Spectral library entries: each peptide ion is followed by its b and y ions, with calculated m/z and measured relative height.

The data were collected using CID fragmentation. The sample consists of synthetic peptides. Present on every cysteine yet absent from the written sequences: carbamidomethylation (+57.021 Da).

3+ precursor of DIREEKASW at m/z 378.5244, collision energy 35
mz 205.097 intensity 7 y1
mz 229.118 intensity 9 b2
mz 257.635 intensity 1 b4^2
mz 292.129 intensity 2 y2
mz 322.156 intensity 3 b5^2
mz 363.166 intensity 41 y3
mz 386.203 intensity 1 b6^2
mz 421.722 intensity 2 b7^2
mz 453.227 intensity 100 y7^2
mz 465.238 intensity 16 b8^2
mz 491.261 intensity 3 y4
mz 509.769 intensity 3 y8^2
mz 514.262 intensity 6 b4
mz 643.305 intensity 2 b5

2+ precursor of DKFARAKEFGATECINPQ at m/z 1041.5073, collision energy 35
mz 358.172 intensity 3 y3
mz 618.336 intensity 4 b5
mz 631.287 intensity 2 y5
mz 661.846 intensity 1 b12^2
mz 689.373 intensity 3 b6
mz 726.367 intensity 1 b13^2
mz 760.329 intensity 2 y6
mz 806.383 intensity 4 b14^2
mz 810.894 intensity 1 y14^2
mz 817.468 intensity 15 b7
mz 846.412 intensity 3 y15^2
mz 861.377 intensity 3 y7
mz 862.925 intensity 18 b15^2
mz 919.946 intensity 100 y16^2
mz 932.414 intensity 2 y8
mz 946.510 intensity 14 b8
mz 968.473 intensity 17 b17^2
mz 983.994 intensity 43 y17^2
mz 989.436 intensity 4 y9
mz 1093.579 intensity 10 b9
mz 1136.504 intensity 6 y10
mz 1150.600 intensity 4 b10
mz 1221.637 intensity 11 b11
mz 1265.547 intensity 4 y11
mz 1322.685 intensity 3 b12
mz 1393.642 intensity 2 y12
mz 1451.728 intensity 10 b13
mz 1464.679 intensity 2 y13
mz 1724.842 intensity 12 b15
mz 1838.885 intensity 19 y16

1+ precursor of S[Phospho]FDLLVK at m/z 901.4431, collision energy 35
mz 315.074 intensity 6 b2
mz 359.265 intensity 18 y3
mz 430.101 intensity 24 b3
mz 472.349 intensity 86 y4
mz 543.185 intensity 22 b4
mz 587.376 intensity 30 y5
mz 656.269 intensity 26 b5
mz 734.445 intensity 100 y6
mz 755.338 intensity 17 b6

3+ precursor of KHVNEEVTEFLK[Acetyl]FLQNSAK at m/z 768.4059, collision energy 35
mz 305.182 intensity 5 y3
mz 365.230 intensity 1 b3
mz 369.182 intensity 3 b6^2
mz 404.222 intensity 1 y7^2
mz 418.717 intensity 2 b7^2
mz 419.225 intensity 15 y4
mz 469.241 intensity 1 b8^2
mz 489.274 intensity 5 y8^2
mz 533.762 intensity 6 b9^2
mz 545.816 intensity 6 y9^2
mz 547.283 intensity 22 y5
mz 607.296 intensity 12 b10^2
mz 608.315 intensity 3 b5
mz 619.351 intensity 6 y10^2
mz 660.367 intensity 19 y6
mz 663.838 intensity 27 b11^2
mz 683.872 intensity 10 y11^2
mz 734.396 intensity 4 y12^2
mz 737.358 intensity 4 b6
mz 748.891 intensity 100 b12^2
mz 807.436 intensity 35 y7
mz 822.425 intensity 36 b13^2
mz 836.426 intensity 5 b7
mz 848.451 intensity 2 y14^2
mz 878.967 intensity 78 b14^2
mz 912.973 intensity 4 y15^2
mz 937.474 intensity 8 b8
mz 942.996 intensity 71 b15^2
mz 969.994 intensity 2 y16^2
mz 977.541 intensity 27 y8
mz 1000.018 intensity 33 b16^2
mz 1019.528 intensity 1 y17^2
mz 1043.534 intensity 24 b17^2
mz 1066.516 intensity 5 b9
mz 1079.052 intensity 40 b18^2
mz 1088.058 intensity 6 y18^2
mz 1090.625 intensity 6 y9
mz 1213.585 intensity 4 b10
mz 1237.694 intensity 2 y10
mz 1326.669 intensity 4 b11

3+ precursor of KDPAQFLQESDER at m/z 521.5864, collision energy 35
mz 175.119 intensity 3 y1
mz 244.129 intensity 5 b2
mz 253.614 intensity 1 y4^2
mz 270.642 intensity 3 b5^2
mz 304.162 intensity 17 y2
mz 318.135 intensity 4 y5^2
mz 344.177 intensity 25 b6^2
mz 382.164 intensity 26 y6^2
mz 400.719 intensity 100 b7^2
mz 412.219 intensity 7 b4
mz 419.188 intensity 15 y3
mz 438.707 intensity 18 y7^2
mz 464.748 intensity 65 b8^2
mz 506.221 intensity 54 y4
mz 512.241 intensity 27 y8^2
mz 529.269 intensity 24 b9^2
mz 540.278 intensity 33 b5
mz 572.785 intensity 27 b10^2
mz 576.270 intensity 5 y9^2
mz 611.789 intensity 1 y10^2
mz 630.299 intensity 18 b11^2
mz 635.263 intensity 83 y5
mz 660.315 intensity 14 y11^2
mz 687.346 intensity 61 b6
mz 694.820 intensity 8 b12^2
mz 717.828 intensity 4 y12^2
mz 763.322 intensity 84 y6
mz 800.430 intensity 33 b7
mz 876.406 intensity 5 y7
mz 928.489 intensity 11 b8
mz 1023.474 intensity 3 y8

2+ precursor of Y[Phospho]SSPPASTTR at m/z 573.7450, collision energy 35
mz 175.119 intensity 4 y1
mz 276.167 intensity 7 y2
mz 316.672 intensity 7 y6^2
mz 331.069 intensity 33 b2
mz 365.198 intensity 96 y7^2
mz 377.214 intensity 11 y3
mz 408.714 intensity 20 y8^2
mz 418.101 intensity 44 b3
mz 452.230 intensity 3 y9^2
mz 464.246 intensity 22 y4
mz 515.154 intensity 12 b4
mz 535.283 intensity 30 y5
mz 612.207 intensity 2 b5
mz 632.336 intensity 31 y6
mz 683.244 intensity 9 b6
mz 729.389 intensity 100 y7
mz 770.276 intensity 5 b7
mz 816.421 intensity 33 y8
mz 871.323 intensity 4 b8
mz 903.453 intensity 2 y9
mz 972.371 intensity 5 b9

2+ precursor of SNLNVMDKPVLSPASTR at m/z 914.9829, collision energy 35
mz 315.166 intensity 1 b3
mz 363.199 intensity 2 y3
mz 429.209 intensity 3 b4
mz 500.250 intensity 2 b9^2
mz 528.278 intensity 17 b5
mz 531.289 intensity 16 y5
mz 618.321 intensity 20 y6
mz 651.348 intensity 3 y12^2
mz 659.318 intensity 5 b6
mz 700.882 intensity 5 y13^2
mz 731.405 intensity 13 y7
mz 757.903 intensity 9 y14^2
mz 774.345 intensity 11 b7
mz 814.445 intensity 10 y15^2
mz 830.473 intensity 4 y8
mz 871.467 intensity 3 y16^2
mz 902.440 intensity 3 b8
mz 927.526 intensity 100 y9
mz 1055.621 intensity 51 y10
mz 1098.561 intensity 3 b10
mz 1170.648 intensity 22 y11
mz 1211.645 intensity 7 b11
mz 1298.677 intensity 7 b12
mz 1301.688 intensity 33 y12
mz 1400.757 intensity 6 y13
mz 1514.800 intensity 3 y14

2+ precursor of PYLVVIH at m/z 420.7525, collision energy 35
mz 156.077 intensity 21 y1
mz 234.152 intensity 6 y4^2
mz 261.123 intensity 48 b2
mz 269.161 intensity 9 y2
mz 368.229 intensity 14 y3
mz 374.207 intensity 23 b3
mz 467.298 intensity 32 y4
mz 473.276 intensity 8 b4
mz 572.344 intensity 13 b5
mz 580.382 intensity 100 y5
mz 685.428 intensity 13 b6
mz 743.445 intensity 18 y6

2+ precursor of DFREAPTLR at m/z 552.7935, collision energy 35
mz 175.119 intensity 1 y1
mz 421.746 intensity 2 y7^2
mz 486.303 intensity 3 y4
mz 495.280 intensity 100 y8^2
mz 557.341 intensity 2 y5
mz 686.383 intensity 3 y6
mz 930.468 intensity 2 b8

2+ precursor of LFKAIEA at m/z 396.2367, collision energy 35
mz 219.098 intensity 9 y2
mz 261.160 intensity 35 b2
mz 287.192 intensity 2 b5^2
mz 332.182 intensity 3 y3
mz 339.695 intensity 1 y6^2
mz 351.713 intensity 58 b6^2
mz 389.255 intensity 2 b3
mz 460.292 intensity 4 b4
mz 531.314 intensity 100 y5
mz 573.376 intensity 29 b5
mz 678.382 intensity 27 y6
mz 702.419 intensity 47 b6